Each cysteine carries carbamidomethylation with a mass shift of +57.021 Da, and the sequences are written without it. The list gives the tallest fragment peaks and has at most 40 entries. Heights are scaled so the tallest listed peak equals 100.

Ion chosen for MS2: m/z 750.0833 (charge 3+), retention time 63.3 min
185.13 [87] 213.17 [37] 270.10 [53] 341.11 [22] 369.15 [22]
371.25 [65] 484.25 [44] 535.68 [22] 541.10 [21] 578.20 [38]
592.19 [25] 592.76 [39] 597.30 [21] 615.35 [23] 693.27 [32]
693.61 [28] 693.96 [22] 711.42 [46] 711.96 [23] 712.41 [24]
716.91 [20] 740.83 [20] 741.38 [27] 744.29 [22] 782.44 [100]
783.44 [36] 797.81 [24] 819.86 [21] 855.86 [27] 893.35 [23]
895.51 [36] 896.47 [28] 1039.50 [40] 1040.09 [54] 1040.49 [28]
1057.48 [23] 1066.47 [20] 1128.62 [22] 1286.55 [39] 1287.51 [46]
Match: VAPGDVATDKDGNIIANLIPVR, toss-up, 50%; VAPGDVATDKDGNILANLIPVR, toss-up, 50%
The sequence fits with Ile and with Leu.
Fragment matches (best match):
y3: 371.25
y4: 484.25
y5: 597.30
y6: 711.42
y7: 782.44
y8: 895.51
y13 2+: 711.96
y15 2+: 819.86
y16 2+: 855.86
y20 2+: 1039.50
y20 3+: 693.61
b6 2+: 270.10
b11 2+: 535.68
b7-H2O: 592.19
prec-H2O 3+: 744.29
y7 isotope: 783.44

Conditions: Surface-seawater microbial communities were sampled at five major sites along a tropical Pacific transect running from iron-limited to nitrogen-limited waters, alongside nutrient-addition bioassays and fluorescence measurements. The metaproteomes, focused on Prochlorococcus nutrient-stress and photosystem proteins, were compared across the iron-to-nitrogen limitation transition. Recorded for this sample: organism: marine plankton community; material: filtered near-surface seawater particles. Enzymatic digestion was performed using trypsin. Mass spectrometer: Orbitrap Fusion. Fragment tolerance: 0.5 m/z.